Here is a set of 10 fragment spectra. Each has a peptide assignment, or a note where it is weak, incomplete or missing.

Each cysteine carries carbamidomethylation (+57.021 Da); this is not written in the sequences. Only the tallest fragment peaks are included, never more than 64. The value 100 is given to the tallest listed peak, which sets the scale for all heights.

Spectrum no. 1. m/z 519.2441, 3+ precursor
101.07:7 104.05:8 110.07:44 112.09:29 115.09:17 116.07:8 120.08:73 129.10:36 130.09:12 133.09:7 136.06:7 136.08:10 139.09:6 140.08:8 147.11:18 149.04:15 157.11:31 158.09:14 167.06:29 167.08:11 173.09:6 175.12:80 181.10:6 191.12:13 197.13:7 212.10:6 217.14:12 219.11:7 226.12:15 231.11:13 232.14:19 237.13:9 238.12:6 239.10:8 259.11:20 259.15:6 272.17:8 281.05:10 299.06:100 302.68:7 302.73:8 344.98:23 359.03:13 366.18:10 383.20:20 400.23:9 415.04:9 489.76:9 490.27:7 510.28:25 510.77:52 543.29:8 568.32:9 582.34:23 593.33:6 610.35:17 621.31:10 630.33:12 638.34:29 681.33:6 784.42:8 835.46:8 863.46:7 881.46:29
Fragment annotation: -
Call: no peptide assigned
Precursor neutral mass: 1554.710 Da

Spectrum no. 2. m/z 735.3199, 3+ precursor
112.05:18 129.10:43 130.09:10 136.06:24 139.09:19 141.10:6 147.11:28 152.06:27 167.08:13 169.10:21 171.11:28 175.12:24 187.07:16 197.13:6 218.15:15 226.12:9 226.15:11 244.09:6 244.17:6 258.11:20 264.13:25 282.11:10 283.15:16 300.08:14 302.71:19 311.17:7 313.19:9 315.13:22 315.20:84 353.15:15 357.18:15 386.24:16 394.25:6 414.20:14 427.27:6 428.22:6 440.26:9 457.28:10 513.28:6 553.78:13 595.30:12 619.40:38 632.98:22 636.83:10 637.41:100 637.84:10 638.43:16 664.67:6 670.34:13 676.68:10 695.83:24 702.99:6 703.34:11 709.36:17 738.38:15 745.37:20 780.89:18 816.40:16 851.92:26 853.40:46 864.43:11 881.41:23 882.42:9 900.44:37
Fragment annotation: -
Call: no reliable match
Precursor neutral mass: 2202.938 Da

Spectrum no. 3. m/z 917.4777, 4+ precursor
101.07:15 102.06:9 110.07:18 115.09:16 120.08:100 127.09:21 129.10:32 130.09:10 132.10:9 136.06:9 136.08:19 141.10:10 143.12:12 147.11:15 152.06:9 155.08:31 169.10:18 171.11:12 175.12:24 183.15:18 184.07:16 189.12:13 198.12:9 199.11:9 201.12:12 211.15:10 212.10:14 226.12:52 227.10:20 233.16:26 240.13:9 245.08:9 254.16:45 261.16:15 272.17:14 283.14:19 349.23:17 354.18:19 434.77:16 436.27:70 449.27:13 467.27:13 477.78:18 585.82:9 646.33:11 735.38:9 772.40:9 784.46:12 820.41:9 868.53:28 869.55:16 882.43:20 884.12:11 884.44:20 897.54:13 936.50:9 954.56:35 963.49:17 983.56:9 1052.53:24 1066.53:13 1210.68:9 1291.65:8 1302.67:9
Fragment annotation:
- 132.10: y1 +L
- 189.12: y2 +G
- 254.16: b2 +RP
- 882.43: b8
- 1052.53: b10 +LG
- 171.11: y2-H2O
- 1210.68: y23-H3PO4^2
- 349.23: b3-H2O
- 175.12: b3-H2O^2
- 436.27: b4-H3PO4
- 784.46: b8-H3PO4
- 449.27: b9-H3PO4^2
- 954.56: b10-H3PO4
- 477.78: b10-H3PO4^2
- 212.10: internal PGG
- 354.18: internal QPQ
- 467.27: internal PQQL
- 101.07: Imm-Q
- 102.06: Imm-E
Call: RPLS(+79.97)PPPGLGPPGGQQGLPIRS(+79.97)PEKPQPQQLIGL (uncertain, 60%)
Precursor neutral mass: 3665.882 Da

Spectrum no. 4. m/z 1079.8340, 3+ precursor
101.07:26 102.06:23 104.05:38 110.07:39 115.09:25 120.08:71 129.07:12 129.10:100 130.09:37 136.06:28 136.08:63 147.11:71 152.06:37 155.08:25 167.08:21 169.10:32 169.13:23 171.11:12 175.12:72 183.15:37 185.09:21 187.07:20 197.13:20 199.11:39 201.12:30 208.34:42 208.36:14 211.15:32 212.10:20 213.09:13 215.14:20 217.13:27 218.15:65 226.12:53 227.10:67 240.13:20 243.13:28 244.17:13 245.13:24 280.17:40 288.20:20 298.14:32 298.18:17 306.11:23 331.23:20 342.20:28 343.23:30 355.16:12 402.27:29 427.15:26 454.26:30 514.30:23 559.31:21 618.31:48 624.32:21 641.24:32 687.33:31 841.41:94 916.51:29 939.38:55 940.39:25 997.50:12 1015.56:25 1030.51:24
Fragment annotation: -
Call: no confident match
Precursor neutral mass: 3236.480 Da

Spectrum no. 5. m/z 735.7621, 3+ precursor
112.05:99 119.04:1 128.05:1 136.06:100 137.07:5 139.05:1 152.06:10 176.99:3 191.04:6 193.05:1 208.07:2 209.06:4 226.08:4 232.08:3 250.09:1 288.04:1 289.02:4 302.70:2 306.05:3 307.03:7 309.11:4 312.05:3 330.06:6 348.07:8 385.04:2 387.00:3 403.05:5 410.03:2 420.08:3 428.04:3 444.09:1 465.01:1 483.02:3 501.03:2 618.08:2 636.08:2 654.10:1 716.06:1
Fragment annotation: -
Call: none found
Precursor neutral mass: 2204.264 Da

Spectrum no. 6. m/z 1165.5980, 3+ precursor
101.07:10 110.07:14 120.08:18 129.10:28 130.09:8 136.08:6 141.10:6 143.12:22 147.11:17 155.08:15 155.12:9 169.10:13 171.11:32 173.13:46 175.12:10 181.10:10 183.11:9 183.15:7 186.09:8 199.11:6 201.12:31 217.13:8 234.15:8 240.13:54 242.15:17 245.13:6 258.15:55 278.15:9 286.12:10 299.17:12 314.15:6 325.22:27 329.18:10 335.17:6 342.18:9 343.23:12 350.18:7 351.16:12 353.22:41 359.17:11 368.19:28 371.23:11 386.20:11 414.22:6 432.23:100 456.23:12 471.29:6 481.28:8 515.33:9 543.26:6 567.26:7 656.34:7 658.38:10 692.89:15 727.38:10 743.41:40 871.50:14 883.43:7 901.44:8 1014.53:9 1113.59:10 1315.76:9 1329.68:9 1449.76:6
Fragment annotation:
- 147.11: y1 +K
- 234.15: y2 +S
- 199.11: y3^2 +Y
- 171.11: b2 +IG
- 743.41: b8
- 129.10: y1-H2O
- 130.09: y1-NH3
- 143.12: a2
- 101.07: Imm-Q
- 120.08: Imm-F
- 136.08: Imm-Y
Call: IGPPPPPSVTNAPTPAPFTSTPSGGGASQTKSIYSK (uncertain, 50%)
Precursor neutral mass: 3493.772 Da

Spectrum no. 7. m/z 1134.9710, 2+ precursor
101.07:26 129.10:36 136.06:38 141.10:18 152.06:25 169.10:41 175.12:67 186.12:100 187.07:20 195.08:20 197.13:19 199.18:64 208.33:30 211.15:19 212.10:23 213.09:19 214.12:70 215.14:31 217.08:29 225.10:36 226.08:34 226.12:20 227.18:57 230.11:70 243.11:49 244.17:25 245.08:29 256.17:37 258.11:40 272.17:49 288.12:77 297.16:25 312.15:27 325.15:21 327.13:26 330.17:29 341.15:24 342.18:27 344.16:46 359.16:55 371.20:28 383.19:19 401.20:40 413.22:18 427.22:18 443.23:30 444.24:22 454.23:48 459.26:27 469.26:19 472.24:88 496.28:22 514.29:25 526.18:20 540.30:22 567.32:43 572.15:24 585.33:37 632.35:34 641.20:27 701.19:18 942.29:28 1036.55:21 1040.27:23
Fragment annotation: -
Call: no confident match
Precursor neutral mass: 2267.927 Da

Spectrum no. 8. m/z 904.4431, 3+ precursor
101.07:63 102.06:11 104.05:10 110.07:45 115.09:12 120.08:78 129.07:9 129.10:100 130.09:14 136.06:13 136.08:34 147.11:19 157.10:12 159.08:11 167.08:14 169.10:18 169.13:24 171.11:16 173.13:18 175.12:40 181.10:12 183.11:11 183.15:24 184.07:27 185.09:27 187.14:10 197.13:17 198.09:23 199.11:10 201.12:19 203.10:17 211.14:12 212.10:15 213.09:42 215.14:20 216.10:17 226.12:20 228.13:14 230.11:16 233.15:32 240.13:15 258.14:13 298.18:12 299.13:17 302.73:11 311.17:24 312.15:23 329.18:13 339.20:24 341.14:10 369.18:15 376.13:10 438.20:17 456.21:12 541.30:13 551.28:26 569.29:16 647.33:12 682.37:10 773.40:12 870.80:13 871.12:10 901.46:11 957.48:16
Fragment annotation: -
Call: unknown
Precursor neutral mass: 2710.307 Da

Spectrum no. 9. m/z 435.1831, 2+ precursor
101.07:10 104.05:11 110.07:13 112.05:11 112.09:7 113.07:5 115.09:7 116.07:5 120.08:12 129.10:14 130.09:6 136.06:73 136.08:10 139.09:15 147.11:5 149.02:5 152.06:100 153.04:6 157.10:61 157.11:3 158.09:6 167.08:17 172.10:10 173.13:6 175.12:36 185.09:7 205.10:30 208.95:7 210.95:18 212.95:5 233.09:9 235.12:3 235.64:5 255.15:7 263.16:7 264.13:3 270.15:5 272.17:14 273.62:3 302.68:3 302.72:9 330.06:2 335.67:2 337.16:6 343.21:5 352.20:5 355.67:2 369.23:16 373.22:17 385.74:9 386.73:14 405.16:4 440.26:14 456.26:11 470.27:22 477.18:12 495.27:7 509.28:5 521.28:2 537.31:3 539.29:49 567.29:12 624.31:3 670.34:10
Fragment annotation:
- 175.12: y1 +R
- 272.17: y2 +P
- 369.23: y3 +P
- 456.26: y4 +S
- 233.09: b2 +TM
- 157.11: y1-H2O
- 158.09: y1-NH3
- 255.15: y2-NH3
- 352.20: y3-NH3
- 539.29: y5-H3PO4
- 270.15: y5-H3PO4^2
- 670.34: y6-H3PO4
- 335.67: y6-H3PO4^2
- 205.10: a2
- 104.05: Imm-M
- 112.09: Imm-R-NH3
Call: TMT(+79.97)SPPR (probable, 90%)
PTMs: phosphorylation on T3
Intensity explained: 27%
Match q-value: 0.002
Precursor neutral mass: 868.352 Da

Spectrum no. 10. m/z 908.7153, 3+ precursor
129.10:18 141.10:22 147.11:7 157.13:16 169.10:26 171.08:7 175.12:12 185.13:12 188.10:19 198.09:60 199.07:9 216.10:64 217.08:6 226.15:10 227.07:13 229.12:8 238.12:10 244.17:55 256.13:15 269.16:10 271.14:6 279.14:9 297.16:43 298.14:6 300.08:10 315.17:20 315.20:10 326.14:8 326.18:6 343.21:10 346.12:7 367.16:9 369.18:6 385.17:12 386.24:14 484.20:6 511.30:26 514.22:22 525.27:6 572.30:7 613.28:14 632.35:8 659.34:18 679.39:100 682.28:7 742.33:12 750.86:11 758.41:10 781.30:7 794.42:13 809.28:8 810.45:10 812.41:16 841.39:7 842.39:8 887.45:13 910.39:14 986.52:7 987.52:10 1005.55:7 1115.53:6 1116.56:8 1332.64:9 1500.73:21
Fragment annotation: -
Call: unidentified
Precursor neutral mass: 2723.124 Da

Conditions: The sample derives from Neurospora crassa. Enzymatic digestion was performed using trypsin. Mass spectrometer used: Q Exactive.